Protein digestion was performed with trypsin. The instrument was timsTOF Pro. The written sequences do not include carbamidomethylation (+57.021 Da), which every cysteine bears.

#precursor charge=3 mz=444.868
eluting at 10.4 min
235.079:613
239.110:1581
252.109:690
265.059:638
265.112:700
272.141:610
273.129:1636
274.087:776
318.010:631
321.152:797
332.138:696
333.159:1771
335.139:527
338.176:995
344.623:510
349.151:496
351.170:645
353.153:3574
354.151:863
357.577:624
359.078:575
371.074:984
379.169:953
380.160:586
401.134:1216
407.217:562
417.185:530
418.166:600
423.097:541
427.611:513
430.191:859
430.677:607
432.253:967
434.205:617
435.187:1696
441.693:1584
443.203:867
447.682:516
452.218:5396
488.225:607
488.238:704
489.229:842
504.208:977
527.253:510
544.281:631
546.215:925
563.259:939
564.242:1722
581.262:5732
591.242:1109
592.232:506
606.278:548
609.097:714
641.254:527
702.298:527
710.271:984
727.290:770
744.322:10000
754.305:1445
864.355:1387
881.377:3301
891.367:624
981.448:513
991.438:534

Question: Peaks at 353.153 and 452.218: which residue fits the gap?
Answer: The residue mass of valine (V) is 99.068, which matches the gap of 99.065.

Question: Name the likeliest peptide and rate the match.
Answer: THNVHYENYR (very high, 99%)

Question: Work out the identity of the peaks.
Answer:
  239.11 b2+
  321.15 y2-NH3+
  335.14 b3-H2O+
  338.18 y2+
  351.17 internal HNV
  353.15 b3+
  434.21 b4-H2O+
  435.19 b4-NH3+
  452.22 b4+
  581.26 y4+
  727.29 y5-NH3+
  744.32 y5+
  864.36 b7-NH3+
  881.38 b7+

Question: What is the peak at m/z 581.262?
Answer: Peak m/z 581.262 -> y4+: the last 4 residues (ENYR), charge 1+.

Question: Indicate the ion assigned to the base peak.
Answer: The signal at m/z 744.322 is annotated y5+: the last 5 residues (YENYR), charge 1+.